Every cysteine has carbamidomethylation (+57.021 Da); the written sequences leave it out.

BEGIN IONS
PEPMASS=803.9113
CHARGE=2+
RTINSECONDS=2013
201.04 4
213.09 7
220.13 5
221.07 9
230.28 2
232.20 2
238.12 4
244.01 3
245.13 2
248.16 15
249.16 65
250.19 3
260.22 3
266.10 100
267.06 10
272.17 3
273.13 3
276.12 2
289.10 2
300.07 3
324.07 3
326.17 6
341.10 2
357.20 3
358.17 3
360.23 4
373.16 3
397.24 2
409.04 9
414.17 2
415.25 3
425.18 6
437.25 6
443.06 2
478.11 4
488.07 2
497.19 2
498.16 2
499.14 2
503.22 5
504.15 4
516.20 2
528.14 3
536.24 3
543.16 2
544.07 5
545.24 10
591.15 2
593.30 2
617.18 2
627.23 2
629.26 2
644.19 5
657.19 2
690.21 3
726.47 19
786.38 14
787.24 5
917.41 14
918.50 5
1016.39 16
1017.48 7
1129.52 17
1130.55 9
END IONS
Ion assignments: 266.10 (b2); 249.16 (b2-NH3); 726.47 (y14-H2O 2+); 1129.52 (y11); 1016.39 (y10); 248.16 (b2-H2O); 917.41 (y9); 786.38 (b7-NH3); 545.24 (y6); 1130.55 (y11 iso1); 1017.48 (y10 iso1); 918.50 (y9 iso1); 644.19 (y7); 478.11 (b4); 360.23 (y4); 238.12 (a2); 528.14 (y6-NH3); 690.21 (b6); 289.10 (y3); 627.23 (y7-NH3); 591.15 (b5)
Suggested sequence: HQPDIVICVGQAGGR 99%
Mods: only the fixed ones
Molecular formula: C67H111N23O21S
Mass error: +2.2 ppm
Share of listed intensity explained: 68%
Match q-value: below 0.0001
Measured neutral mass: 1605.808 Da
Order not shown by the fragments: H1-Q2, P3-D4, I7-C8, G10-Q11, G13-R15

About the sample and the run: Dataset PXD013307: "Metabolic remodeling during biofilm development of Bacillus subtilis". The analysed material came from Bacillus subtilis subsp. subtilis NCIB 3610 = ATCC 6051 = DSM 10. The sample: strain: NCIB 3610; material: pellicle biofilm cells; time: 32 h. Digestion protease: trypsin. Precursors were fragmented using HCD. Fragment tolerance: 0.5 m/z.